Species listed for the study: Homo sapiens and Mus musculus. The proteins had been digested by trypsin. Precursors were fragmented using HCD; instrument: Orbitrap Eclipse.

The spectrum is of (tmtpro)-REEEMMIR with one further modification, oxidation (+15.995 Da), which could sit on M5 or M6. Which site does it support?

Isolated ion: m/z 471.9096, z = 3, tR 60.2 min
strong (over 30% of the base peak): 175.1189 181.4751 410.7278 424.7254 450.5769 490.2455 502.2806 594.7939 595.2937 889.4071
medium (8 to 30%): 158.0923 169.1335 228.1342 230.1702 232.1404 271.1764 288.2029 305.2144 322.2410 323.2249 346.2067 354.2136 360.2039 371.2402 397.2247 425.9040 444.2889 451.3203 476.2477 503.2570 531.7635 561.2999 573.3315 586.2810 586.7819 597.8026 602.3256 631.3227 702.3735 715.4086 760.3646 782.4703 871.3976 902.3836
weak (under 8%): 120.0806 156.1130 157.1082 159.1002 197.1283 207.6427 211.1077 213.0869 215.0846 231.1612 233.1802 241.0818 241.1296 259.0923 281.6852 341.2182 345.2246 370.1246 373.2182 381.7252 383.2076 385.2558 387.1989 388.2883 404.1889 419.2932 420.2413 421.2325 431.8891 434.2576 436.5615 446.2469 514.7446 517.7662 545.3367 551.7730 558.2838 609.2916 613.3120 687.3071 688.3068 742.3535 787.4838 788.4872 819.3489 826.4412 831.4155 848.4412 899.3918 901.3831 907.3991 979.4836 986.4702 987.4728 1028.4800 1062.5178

It sits on M6: (tmtpro)-REEEMM(ox)IR. The observation of b5^2 at 490.2455 and b5 at 979.4836 is consistent with M6 and inconsistent with M5.

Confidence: probable, 95%
Identified fragments: 157.1082: y1-H2O | 158.0923: y1-NH3 | 175.1189: y1 | 231.1612: b1^2 | 271.1764: y2-NH3 | 288.2029: y2 | 305.2144: tag ion | 360.2039: b3^2 | 371.2402: y3-CH4SO | 424.7254: b4^2 | 450.5769: p-CH4SO^3 | 490.2455: b5^2 | 502.2806: y4-CH4SO | 573.3315: b2-NH3 | 631.3227: y5-CH4SO | 702.3735: b3-NH3 | 760.3646: y6-CH4SO | 831.4155: b4-NH3 | 848.4412: b4 | 889.4071: y7-CH4SO | 979.4836: b5 | 1062.5178: b6-CH4SO